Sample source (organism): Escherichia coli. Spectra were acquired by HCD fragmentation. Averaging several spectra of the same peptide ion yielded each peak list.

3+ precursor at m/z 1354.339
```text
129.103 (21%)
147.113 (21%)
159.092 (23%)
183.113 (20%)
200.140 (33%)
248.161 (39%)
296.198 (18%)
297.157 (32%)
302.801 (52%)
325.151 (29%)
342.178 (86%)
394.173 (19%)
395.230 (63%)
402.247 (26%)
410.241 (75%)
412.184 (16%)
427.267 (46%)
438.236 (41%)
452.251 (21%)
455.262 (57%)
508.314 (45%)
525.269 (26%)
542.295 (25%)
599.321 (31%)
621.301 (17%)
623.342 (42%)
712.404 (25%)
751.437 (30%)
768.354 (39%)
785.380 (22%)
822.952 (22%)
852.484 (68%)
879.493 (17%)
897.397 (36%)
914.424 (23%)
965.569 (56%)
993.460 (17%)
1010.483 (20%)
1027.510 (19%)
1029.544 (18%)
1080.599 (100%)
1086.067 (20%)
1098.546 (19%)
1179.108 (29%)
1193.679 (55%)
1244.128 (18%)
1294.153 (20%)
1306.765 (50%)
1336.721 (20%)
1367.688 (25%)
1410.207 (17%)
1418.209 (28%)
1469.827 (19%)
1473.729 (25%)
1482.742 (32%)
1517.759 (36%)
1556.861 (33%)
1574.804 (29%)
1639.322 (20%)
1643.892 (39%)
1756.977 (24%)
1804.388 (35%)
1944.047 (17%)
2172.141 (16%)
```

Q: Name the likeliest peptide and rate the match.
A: GGLNLSNEELAQTFTEWNNGELSSYLIDITKDIFTK
P(correct): 99%
Alternative assignments: none in contention

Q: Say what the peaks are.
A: y9 1080.599, b4 342.178, y7 852.484, y3 395.230, b5 455.262, y8 965.569, y10 1193.679, y11 1306.765, a5 427.267, y4 508.314, y5 623.342, b5-NH3 438.236, y2 248.161, y14 1643.892, b8-NH3 768.354, y26 2+ 1517.759, b9-NH3 897.397, y13 1556.861, a3 200.140, y6 751.437, b4-NH3 325.151, y20 2+ 1179.108, y24 2+ 1418.209, b6-NH3 525.269, y23 2+ 1367.688, b6 542.295, y25-NH3 2+ 1473.729, y15 1756.977, b9 914.424, W immonium 159.092, b8 785.380, y1 147.113, y1-H2O 129.103, y22 2+ 1294.153, y19 2+ 1086.067, b10-NH3 1010.483, b11 1098.546, y12 1469.827, b10 1027.510

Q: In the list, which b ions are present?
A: b4, b5, b6, b8, b9, b10 and b11.